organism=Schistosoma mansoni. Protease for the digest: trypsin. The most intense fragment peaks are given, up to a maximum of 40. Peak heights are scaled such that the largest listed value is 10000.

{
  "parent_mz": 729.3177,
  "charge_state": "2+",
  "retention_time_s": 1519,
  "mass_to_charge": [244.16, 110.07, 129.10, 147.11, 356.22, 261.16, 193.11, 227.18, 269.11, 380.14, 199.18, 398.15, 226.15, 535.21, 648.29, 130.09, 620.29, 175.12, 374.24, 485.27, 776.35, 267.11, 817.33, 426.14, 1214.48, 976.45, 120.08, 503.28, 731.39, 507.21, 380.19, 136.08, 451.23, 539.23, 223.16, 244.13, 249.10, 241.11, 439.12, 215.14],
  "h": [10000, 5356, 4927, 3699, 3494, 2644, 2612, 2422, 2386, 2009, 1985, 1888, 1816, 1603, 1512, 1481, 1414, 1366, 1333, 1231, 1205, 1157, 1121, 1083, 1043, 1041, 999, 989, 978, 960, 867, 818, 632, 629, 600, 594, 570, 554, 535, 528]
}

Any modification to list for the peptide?
Yes, it is modified: carbamidomethylation on C7.

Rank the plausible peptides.
  HMEHIQC(cam)YDPK (confidence 99%)

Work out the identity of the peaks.
m/z 147.11: y1
m/z 244.16: y2
m/z 269.11: b2
m/z 398.15: b3
m/z 535.21: b4
m/z 648.29: b5
m/z 776.35: b6
m/z 1214.48: b9
m/z 129.10: y1-H2O
m/z 130.09: y1-NH3
m/z 226.15: y2-H2O
m/z 380.14: b3-H2O
m/z 241.11: a2
m/z 507.21: a4
m/z 620.29: a5
m/z 249.10: int. EH-H2O
m/z 267.11: int. EH
m/z 380.19: int. EHI
m/z 439.12: int. C(cam)YD
m/z 110.07: immonium H
m/z 136.08: immonium Y